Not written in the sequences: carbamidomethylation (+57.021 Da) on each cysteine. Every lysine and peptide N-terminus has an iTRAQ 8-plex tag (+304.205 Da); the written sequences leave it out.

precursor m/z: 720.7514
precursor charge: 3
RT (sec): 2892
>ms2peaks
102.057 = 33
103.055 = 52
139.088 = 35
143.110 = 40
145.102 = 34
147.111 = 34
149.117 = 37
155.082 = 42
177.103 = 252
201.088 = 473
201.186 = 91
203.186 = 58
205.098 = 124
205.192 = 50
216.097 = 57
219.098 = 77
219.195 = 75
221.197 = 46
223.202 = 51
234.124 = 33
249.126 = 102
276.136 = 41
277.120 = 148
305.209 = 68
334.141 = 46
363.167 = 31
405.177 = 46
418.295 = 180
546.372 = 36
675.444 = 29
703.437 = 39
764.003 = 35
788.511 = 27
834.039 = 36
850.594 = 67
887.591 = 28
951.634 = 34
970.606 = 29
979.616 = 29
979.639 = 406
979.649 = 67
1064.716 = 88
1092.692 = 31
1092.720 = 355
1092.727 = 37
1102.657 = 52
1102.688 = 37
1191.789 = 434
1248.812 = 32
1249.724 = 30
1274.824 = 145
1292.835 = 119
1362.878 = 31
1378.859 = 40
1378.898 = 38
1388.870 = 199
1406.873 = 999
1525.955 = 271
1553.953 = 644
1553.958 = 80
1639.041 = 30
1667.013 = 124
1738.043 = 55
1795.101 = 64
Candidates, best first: {"LKEIVTNFLAGFEA": 0.99}
Calculated monoisotopic mass: 2159.2452 Da | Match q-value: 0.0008 | Source protein: ATP synthase subunit alpha (ATP5F1A, A0ABI7YD11) | Position in protein: 540-553 | Neutral mass: 2159.232 Da
Interpreted peaks: y2 (219.098) | b1 (418.295) | b2 (850.594) | b3 (979.639) | b4 (1092.727) | b5 (1191.789) | b6 (1292.835) | b7 (1406.873) | b8 (1553.953) | b9 (1667.013) | b10 (1738.043) | b11 (1795.101) | y2-H2O (201.088) | y4-H2O (405.177) | b6-H2O (1274.824) | b7-H2O (1388.870) | a3 (951.634) | a8 (1525.955) | a9 (1639.041) | GF-CO internal (177.103) | GF internal (205.098) | TN internal (216.097) | FE internal (277.120) | GFE internal (334.141) | TNF internal (363.167) | whole tag (305.209)

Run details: Sample: Felis catus. Enzyme: trypsin. Spectra from TripleTOF 5600.